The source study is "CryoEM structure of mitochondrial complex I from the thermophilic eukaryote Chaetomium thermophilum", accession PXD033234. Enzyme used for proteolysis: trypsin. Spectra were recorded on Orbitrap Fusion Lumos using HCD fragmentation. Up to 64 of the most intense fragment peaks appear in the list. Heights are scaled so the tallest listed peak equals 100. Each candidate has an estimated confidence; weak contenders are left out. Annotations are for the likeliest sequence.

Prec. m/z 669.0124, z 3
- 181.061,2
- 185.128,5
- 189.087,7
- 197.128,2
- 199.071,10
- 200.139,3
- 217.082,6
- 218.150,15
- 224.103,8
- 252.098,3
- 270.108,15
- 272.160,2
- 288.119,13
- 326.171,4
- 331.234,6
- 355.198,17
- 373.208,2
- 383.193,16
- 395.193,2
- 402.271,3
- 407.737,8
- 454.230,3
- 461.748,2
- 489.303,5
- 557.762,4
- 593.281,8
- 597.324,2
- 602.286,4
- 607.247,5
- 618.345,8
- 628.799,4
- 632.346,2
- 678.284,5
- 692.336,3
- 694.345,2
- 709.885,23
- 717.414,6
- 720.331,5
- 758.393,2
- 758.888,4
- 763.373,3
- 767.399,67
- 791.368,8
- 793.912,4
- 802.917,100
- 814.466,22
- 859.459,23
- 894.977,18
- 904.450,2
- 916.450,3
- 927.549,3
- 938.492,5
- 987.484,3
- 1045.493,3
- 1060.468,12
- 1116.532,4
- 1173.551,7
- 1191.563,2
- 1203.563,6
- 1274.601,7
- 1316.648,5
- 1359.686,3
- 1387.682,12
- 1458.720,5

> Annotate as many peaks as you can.
185.128 is internal AL; 189.087 is a(2); 197.128 is internal PV; 199.071 is b(2)-H2O; 200.139 is y(2)-H2O; 217.082 is b(2); 218.150 is y(2); 270.108 is b(3)-H2O; 272.160 is internal SAL; 288.119 is b(3); 326.171 is internal DLP; 331.234 is y(3); 383.193 is b(4)-H2O; 402.271 is y(4); 407.737 is y(8)^2; 454.230 is b(5)-H2O; 489.303 is y(5); 597.324 is internal PVESAL; 618.345 is y(6); 694.345 is b(13)^2; 709.885 is y(13)^2; 717.414 is y(7); 758.393 is y(14)-H2O^2; 758.888 is y(14)-NH3^2; 767.399 is y(14)^2; 793.912 is y(15)-H2O^2; 802.917 is y(15)^2; 814.466 is y(8); 859.459 is y(16)^2; 894.977 is y(17)^2; 927.549 is y(9); 938.492 is y(18)^2; 1060.468 is b(10)-H2O; 1173.551 is b(11)-H2O; 1191.563 is b(11); 1359.686 is a(13); 1387.682 is b(13)

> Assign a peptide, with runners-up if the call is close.
ESALAN[Deamidated]GYRDLPVESALAK
P(correct): 99%

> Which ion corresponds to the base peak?
The peak at m/z 802.917 is y(15)^2: the last 15 residues (ANGYRDLPVESALAK), charge 2+.

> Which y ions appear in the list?
y2, y3, y4, y5, y6, y7, y8, y9, y13, y14, y15, y16, y17 and y18.